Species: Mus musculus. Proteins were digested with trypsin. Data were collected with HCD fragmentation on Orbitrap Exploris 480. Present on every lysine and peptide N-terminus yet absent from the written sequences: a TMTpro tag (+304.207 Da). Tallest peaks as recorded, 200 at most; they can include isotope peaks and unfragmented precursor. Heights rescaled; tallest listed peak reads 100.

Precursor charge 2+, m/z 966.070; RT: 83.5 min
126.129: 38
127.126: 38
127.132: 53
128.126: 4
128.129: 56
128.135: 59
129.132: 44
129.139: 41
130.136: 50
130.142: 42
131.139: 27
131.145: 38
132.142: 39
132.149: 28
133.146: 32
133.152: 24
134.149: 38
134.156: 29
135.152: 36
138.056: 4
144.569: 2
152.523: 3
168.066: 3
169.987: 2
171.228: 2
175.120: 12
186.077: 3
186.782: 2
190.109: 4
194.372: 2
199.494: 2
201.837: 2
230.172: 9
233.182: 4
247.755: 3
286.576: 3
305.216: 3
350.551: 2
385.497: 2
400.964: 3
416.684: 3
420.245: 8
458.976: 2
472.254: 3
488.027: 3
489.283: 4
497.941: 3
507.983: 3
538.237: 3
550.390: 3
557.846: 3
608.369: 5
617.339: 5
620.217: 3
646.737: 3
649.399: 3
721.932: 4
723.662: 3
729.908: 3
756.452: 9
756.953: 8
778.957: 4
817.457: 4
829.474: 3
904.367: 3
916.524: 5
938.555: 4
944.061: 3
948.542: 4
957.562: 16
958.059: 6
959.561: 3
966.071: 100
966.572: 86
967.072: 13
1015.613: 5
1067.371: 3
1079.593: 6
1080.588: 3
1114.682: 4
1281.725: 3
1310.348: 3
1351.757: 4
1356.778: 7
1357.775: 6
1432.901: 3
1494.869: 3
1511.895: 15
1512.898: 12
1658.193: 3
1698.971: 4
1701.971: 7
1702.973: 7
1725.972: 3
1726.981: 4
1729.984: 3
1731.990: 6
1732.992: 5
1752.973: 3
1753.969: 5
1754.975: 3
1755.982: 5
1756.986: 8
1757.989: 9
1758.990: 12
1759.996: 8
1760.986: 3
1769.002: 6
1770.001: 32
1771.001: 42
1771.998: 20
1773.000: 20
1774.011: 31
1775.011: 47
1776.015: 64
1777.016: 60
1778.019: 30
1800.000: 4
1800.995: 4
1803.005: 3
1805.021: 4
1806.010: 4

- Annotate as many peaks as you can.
  966.071 precursor^2+, 966.572 precursor^2+ iso1, 128.135 reporter ion, 128.129 reporter ion, 127.132 reporter ion, 130.136 reporter ion, 129.132 reporter ion, 130.142 reporter ion, 129.139 reporter ion, 132.142 reporter ion, 126.129 reporter ion, 127.126 reporter ion, 131.145 reporter ion, 134.149 reporter ion, 135.152 reporter ion, 133.146 reporter ion, 134.156 reporter ion, 132.149 reporter ion, 131.139 reporter ion, 133.152 reporter ion, 957.562 precursor-17^2+, 1511.895 y10, 967.072 precursor^2+ iso2, 1512.898 y10 iso1, 175.120 y1, 756.452 y10^2+, 420.245 b1, 756.953 y10^2+ iso1, 1079.593 y9, 958.059 precursor-17^2+ iso1, 1015.613 b3, 608.369 b5^2+, 617.339 y5, 916.524 y8, 817.457 y7, 1114.682 b4, 721.932 b7^2+, 128.126 reporter ion, 778.957 b8^2+, 489.283 y4, 829.474 b9^2+, 305.216 cleaved tag, 472.254 y4-17, 1080.588 y9 iso1, 1494.869 y10-17

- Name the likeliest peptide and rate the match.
  1. DKYVTVQNTVR (confidence 99%)

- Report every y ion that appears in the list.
  y1, y4, y5, y7, y8, y9 and y10.

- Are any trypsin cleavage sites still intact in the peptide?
  Cleavage did not occur after K2; the total is 1.

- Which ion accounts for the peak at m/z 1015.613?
  The ion observed at m/z 1015.613 is b3. It represents the first 3 residues (DKY), charge 1+.

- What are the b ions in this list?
  b1, b3, b4, b5, b7, b8 and b9.